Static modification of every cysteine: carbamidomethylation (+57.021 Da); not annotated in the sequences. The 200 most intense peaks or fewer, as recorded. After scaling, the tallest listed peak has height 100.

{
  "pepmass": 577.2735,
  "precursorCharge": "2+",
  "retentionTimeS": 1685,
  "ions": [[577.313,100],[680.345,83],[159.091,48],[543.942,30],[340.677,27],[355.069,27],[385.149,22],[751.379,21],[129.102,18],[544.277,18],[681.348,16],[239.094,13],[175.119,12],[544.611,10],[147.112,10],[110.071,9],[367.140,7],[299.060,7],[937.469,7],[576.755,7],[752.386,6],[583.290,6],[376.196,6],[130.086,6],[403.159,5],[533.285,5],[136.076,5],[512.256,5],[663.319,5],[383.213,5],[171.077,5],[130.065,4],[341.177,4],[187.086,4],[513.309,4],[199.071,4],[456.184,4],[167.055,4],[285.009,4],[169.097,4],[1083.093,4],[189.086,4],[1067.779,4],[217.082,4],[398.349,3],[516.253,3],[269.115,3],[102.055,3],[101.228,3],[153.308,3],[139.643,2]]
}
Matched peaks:
175.119	y1
383.213	y3
512.256	y4
583.290	y5
680.345	y6
340.677	y6^2+
751.379	y7
376.196	y7^2+
937.469	y8
217.082	b2
403.159	b3
663.319	y6-NH3
199.071	b2-H2O
385.149	b3-H2O
456.184	b4-H2O
102.055	a1
189.086	a2
169.097	AP internal
110.071	immonium H
159.091	immonium W
341.177	y6^2+ isotope
681.348	y6 isotope
752.386	y7 isotope
Peptide: ESWAPAEHAR
Estimated probability: 0.99
PTMs: none
Molecular formula: C50H72N16O16
Bonds covered: 7 of 9
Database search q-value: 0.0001
Observed mass: 1152.532 Da
Residues the ladder does not order: E1-S2, H8-A9

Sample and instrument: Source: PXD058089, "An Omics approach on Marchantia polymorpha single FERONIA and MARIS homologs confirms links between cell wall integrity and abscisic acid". Material from Marchantia polymorpha was analysed. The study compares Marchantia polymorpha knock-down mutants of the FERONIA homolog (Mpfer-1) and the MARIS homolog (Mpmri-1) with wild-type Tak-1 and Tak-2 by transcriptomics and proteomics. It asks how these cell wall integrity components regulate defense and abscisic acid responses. Experimental condition: run type: fraction series; material: thallus with rhizoids; pooled conditions: Tak-1, Tak-2, Mpfer-1, Mpmri-1; extract: strong cation exchange fractionation; fraction: SCX fraction 8. The enzyme used for digestion was trypsin. Mass spectrometer Q Exactive Plus, fragmentation HCD.